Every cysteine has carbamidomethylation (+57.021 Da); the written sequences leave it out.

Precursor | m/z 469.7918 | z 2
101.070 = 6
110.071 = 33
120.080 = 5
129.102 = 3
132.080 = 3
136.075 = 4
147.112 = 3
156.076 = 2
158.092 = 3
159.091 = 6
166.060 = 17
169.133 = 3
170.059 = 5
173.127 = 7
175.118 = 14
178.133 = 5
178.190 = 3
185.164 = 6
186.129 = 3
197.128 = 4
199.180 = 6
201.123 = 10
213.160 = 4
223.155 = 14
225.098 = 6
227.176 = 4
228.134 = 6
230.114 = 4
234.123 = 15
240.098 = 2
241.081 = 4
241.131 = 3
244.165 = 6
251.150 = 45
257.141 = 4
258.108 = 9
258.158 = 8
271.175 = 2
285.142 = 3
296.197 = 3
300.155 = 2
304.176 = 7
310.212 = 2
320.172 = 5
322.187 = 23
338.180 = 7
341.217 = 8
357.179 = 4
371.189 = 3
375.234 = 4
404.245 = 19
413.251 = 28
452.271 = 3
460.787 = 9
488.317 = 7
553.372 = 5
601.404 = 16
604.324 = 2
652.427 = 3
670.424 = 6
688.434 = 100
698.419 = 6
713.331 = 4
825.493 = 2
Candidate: LHSLLSLR (99%)
Modified residues: none; Elemental formula: C42H75N13O11; Theoretical neutral mass: 937.5709 Da; Bonds covered: 6 of 7; Protein match: Zinc transporter ZIP12 (SLC39A12, Q504Y0); Organism: Homo sapiens; Precursor neutral mass: 937.569 Da; Peptide ends: one end was not made by the enzyme
Interpreted peaks:
110.071: H immonium
158.092: y1-NH3
173.127: int SL-CO
175.118: y1
199.180: int LL-CO
201.123: int SL
223.155: a2
225.098: int HS
227.176: int LL
251.150: b2
271.175: y2-NH3
320.172: b3-H2O
338.180: b3
375.234: y3
404.245: y7-H2O²⁺
413.251: y7²⁺
460.787: precursor-H2O²⁺
488.317: y4
601.404: y5
670.424: y6-H2O
688.434: y6
825.493: y7

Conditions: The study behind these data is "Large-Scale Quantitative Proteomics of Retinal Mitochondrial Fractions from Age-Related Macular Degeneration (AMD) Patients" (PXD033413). Sample species: Homo sapiens. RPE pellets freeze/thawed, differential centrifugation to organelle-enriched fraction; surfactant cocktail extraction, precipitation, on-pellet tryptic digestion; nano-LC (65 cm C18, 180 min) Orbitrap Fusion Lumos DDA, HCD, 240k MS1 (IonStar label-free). Conditions of this sample: material: retinal pigment epithelium, organelle-enriched fraction; clinical group: early AMD (Minnesota Grading System stage 2). Protease for the digest: trypsin. The mass spectrometer used for acquisition was Orbitrap Fusion Lumos.